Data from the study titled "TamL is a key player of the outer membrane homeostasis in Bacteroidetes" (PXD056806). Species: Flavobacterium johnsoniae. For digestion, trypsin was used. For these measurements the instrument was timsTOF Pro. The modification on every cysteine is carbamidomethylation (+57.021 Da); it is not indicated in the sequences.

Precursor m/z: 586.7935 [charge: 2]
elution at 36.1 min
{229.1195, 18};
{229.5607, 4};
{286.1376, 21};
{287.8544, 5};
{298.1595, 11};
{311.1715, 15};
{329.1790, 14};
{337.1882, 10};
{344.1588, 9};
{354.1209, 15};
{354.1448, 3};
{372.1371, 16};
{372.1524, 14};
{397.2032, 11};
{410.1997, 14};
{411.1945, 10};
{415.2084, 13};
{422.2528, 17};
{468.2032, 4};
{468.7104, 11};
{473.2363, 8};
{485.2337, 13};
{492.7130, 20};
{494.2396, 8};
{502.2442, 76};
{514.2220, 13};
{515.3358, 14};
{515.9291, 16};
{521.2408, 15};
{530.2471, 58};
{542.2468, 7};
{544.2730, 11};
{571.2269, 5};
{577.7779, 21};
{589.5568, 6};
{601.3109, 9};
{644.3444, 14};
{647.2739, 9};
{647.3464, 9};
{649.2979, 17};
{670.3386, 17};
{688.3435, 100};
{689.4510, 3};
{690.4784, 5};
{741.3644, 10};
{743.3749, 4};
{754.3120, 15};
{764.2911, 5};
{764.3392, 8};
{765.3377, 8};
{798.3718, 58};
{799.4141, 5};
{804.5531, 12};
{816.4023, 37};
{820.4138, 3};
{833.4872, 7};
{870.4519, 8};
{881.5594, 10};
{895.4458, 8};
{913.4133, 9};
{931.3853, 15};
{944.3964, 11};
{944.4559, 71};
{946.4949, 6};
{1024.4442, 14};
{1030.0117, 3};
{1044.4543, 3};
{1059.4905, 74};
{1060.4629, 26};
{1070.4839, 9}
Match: IDGAQSVSHMK
Conf.: very high, 99%
Theoretical neutral mass: 1171.5656 Da
Matched intensity: 51%
Bonds covered: 8 of 10
Observed mass: 1171.572 Da
Stretches of unproven order: H9-K11
Fragment matches:
* 415.2084 = y3 +HMK
* 502.2442 = y4 +S
* 601.3109 = y5 +V
* 688.3435 = y6 +S
* 816.4023 = y7 +Q
* 944.4559 = y9 +GA
* 1059.4905 = y10 +D
* 530.2471 = y10^2
* 229.1195 = b2 +ID
* 286.1376 = b3 +G
* 485.2337 = b5 +AQ
* 397.2032 = y3-H2O
* 670.3386 = y6-H2O
* 521.2408 = y10-H2O^2
* 468.2032 = b5-NH3
* 577.7779 = prec-H2O^2
* 344.1588 = internal GAQS
* 372.1524 = internal DGAQ
* 411.1945 = internal SVSH